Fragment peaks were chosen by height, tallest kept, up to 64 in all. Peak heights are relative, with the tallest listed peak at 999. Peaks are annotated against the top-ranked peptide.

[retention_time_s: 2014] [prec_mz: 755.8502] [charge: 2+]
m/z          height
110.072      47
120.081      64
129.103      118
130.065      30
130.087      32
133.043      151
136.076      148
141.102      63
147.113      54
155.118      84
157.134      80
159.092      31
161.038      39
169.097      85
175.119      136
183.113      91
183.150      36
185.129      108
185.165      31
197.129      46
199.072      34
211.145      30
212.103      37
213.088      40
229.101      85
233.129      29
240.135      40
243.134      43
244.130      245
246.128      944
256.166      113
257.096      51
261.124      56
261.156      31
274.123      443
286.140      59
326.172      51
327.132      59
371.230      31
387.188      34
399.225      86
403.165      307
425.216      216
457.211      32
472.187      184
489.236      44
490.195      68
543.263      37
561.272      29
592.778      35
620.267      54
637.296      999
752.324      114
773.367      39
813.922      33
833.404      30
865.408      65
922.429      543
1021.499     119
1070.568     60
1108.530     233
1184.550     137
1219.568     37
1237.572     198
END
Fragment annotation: 175.119: y1, 425.216: y3, 637.296: y5, 752.324: y6, 865.408: y7, 922.429: y8, 1021.499: y9, 1108.530: y10, 1237.572: y11, 274.123: b2, 403.165: b3, 490.195: b4, 620.267: y5-NH3, 1219.568: y11-H2O, 472.187: b4-H2O, 133.043: a1, 246.128: a2, 213.088: internal DP, 243.134: internal LE, 244.130: internal SVG, 286.140: internal GLD, 326.172: internal LDP, 136.076: Imm-Y
Leading candidate: C(cam)LESVGLDPDSYR
Probability: 99%
Close rivals: none
PTMs: carbamidomethylation on C1
Molecular formula: C63H99N17O24S
Error: +5.9 ppm
Intensity explained: 71%
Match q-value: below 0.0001
Protein match: Myosin heavy chain isoform F (Mhc, A0A1B1NJ54)
Protein positions: 750-762
Precursor neutral mass: 1509.686 Da

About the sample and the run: Proteolysis: trypsin. What were the spectra measured on? Q Exactive HF.